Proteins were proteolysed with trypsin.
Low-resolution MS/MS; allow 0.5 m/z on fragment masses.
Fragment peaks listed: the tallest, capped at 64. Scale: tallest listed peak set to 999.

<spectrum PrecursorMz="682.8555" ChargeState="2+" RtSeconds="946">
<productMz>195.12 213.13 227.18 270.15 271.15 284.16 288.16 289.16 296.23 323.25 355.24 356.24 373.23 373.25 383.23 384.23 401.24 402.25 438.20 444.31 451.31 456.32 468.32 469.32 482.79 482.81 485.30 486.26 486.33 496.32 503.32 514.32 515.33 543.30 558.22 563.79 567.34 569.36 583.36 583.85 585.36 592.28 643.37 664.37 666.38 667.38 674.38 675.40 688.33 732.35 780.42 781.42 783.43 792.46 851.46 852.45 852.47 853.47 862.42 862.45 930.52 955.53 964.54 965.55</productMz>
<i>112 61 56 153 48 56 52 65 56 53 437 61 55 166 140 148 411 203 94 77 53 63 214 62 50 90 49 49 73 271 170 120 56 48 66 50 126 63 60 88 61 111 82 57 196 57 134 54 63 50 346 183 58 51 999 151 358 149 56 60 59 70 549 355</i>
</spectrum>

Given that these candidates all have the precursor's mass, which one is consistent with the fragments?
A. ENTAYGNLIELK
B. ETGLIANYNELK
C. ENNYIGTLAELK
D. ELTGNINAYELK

Candidate B. Matched fragment ions of the b and y series: 0 for A, 12 for B, 2 for C and 4 for D.

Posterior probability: 99%
Explained peaks: 213.13 [b2-H2O], 270.15 [b3-H2O], 288.16 [b3], 373.25 [a4], 383.23 [b4-H2O], 384.23 [b4-NH3], 401.24 [b4], 482.81 [y8^2], 485.30 [y4-H2O], 496.32 [b5-H2O], 503.32 [y4], 514.32 [b5], 515.33 [b5 M+1], 567.34 [b6-H2O], 585.36 [b6], 666.38 [y5], 667.38 [y5 M+1], 780.42 [y6], 781.42 [y6 M+1], 851.46 [y7], 852.45 [y7 M+1], 862.45 [b8], 964.54 [y8], 965.55 [y8 M+1]